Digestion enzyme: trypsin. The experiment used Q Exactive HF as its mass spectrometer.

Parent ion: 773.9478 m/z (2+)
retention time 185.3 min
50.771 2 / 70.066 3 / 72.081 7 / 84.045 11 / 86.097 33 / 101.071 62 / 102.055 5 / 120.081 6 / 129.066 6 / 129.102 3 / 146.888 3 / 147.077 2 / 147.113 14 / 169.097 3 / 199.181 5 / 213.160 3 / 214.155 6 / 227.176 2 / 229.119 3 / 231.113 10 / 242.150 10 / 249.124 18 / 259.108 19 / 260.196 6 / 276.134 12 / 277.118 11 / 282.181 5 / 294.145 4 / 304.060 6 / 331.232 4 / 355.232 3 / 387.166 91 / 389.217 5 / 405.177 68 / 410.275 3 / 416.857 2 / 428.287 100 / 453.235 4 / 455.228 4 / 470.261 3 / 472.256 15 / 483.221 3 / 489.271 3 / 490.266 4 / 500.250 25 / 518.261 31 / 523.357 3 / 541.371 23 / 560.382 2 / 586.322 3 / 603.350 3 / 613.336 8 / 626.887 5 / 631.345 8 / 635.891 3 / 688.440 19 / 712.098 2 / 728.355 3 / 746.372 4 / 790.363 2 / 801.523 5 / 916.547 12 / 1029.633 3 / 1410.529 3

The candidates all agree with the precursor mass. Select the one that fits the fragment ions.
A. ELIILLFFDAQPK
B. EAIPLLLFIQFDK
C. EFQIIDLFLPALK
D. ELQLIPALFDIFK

C, that is, EFQIIDLFLPALK. Tally of matched b and y ions: 1 for A, 1 for B, 15 for C and 1 for D.

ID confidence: 99%
Identified fragments: 428.287 (y4) | 387.166 (b3-H2O) | 405.177 (b3) | 101.071 (Q immonium) | 86.097 (L/I immonium) | 518.261 (b4) | 500.250 (b4-H2O) | 541.371 (y5) | 259.108 (b2-H2O) | 688.440 (y6) | 249.124 (a2) | 147.113 (y1) | 276.134 (FQ internal) | 916.547 (y8) | 84.045 (E-H2O immonium) | 277.118 (b2) | 242.150 (QI internal) | 631.345 (b5) | 613.336 (b5-H2O) | 260.196 (y2) | 214.155 (QI-CO internal) | 120.081 (F immonium) | 626.887 (y11-H2O²⁺) | 801.523 (y7) | 282.181 (LPA internal) | 199.181 (II-CO internal) | 102.055 (a1) | 389.217 (FQI internal) | 331.232 (y3) | 490.266 (a4) | 746.372 (b6) | 470.261 (QIID internal) | 70.066 (P immonium) | 1029.633 (y9) | 603.350 (a5) | 169.097 (PA internal) | 728.355 (b6-H2O) | 129.102 (y1-H2O) | 229.119 (ID internal) | 355.232 (QII internal) | 635.891 (y11²⁺) | 410.275 (y4-H2O) | 489.271 (IDLF internal) | 227.176 (II internal)